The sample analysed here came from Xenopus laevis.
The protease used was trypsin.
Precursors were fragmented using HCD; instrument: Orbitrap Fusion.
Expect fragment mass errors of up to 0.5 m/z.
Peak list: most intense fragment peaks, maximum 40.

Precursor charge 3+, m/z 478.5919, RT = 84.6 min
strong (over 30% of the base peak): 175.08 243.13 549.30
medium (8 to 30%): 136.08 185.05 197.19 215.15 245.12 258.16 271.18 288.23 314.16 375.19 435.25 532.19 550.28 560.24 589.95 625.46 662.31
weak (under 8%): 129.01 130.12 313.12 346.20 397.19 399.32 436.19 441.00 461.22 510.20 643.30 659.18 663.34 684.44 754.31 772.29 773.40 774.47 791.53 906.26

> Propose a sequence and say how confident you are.
LEALTDEINFLR
Match probability: 99%

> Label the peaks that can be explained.
175.08 y1; 288.23 y2; 435.25 y3; 549.30 y4; 662.31 y5; 791.53 y6; 243.13 b2; 314.16 b3; 643.30 b6; 772.29 b7; 271.18 y2-NH3; 532.19 y4-NH3; 510.20 b5-H2O; 313.12 b6-H2O^2; 754.31 b7-H2O; 215.15 a2; 399.32 a4; 436.19 y3 isotope; 550.28 y4 isotope; 663.34 y5 isotope

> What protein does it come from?
Keratin, type II cytoskeletal 8 (P08776), residues 222 to 233 (other genes whose proteins hold it: 2).

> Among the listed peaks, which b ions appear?
b2, b3, b6 and b7.

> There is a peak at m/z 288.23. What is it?
The peak at m/z 288.23 comes from y2, that is, the last 2 residues (LR), charge 1+.

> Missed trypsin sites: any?
No site was missed.